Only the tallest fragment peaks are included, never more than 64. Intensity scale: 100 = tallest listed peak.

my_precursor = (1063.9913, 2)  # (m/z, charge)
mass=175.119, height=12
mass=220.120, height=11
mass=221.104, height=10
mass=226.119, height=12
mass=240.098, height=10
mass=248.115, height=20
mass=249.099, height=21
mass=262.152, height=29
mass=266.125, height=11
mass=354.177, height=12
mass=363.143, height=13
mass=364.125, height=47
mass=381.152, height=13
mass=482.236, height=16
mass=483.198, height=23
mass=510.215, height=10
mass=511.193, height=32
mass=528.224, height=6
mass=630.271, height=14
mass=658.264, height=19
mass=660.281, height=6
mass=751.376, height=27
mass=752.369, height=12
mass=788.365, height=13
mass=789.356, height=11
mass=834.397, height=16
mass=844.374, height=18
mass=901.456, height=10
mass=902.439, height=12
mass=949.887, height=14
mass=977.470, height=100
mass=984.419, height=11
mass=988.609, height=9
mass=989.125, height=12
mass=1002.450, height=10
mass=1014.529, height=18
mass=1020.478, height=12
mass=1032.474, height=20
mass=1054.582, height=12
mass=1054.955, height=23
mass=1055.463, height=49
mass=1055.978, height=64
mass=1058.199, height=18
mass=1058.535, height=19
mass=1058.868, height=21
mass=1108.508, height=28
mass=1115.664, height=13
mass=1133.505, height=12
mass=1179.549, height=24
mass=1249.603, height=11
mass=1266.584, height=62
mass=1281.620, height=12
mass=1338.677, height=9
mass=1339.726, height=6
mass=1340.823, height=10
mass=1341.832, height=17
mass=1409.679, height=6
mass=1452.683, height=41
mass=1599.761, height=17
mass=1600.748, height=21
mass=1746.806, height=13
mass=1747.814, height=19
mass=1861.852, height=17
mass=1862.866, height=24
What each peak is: 977.470 is y8, 1266.584 is y11, 1055.463 is precursor-NH3++, 364.125 is b3-NH3, 1452.683 is y12, 511.193 is b4-NH3, 1108.508 is y9, 751.376 is y6, 1179.549 is y10, 1862.866 is y15 M+1, 249.099 is b2-NH3, 248.115 is b2-H2O, 658.264 is b5-NH3, 1747.814 is y14 M+1, 844.374 is b6-NH3, 1861.852 is y15, 1599.761 is y13, 381.152 is b3, 1746.806 is y14, 363.143 is b3-H2O, 175.119 is y1, 266.125 is b2, 510.215 is b4-H2O, 528.224 is b4
Ranking:
1. QHDFFK(+58.01)SAMPEGYVQER, 0.75
2. something else, 0.25
Neutral mass: 2125.968 Da

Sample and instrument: In terms of species, the sample is from Dictyostelium discoideum. The study identifies the PripA-TbcrA complex acting as a Rab GAP cascade during macropinosome maturation in Dictyostelium. Proteins bound to PripA-GFP were pulled down with anti-GFP beads, separated by SDS-PAGE, and each lane was cut into three slices for LC-MS/MS. Proteolytic enzyme: trypsin. Mass spectrometer: Q Exactive. Fragmentation method: HCD.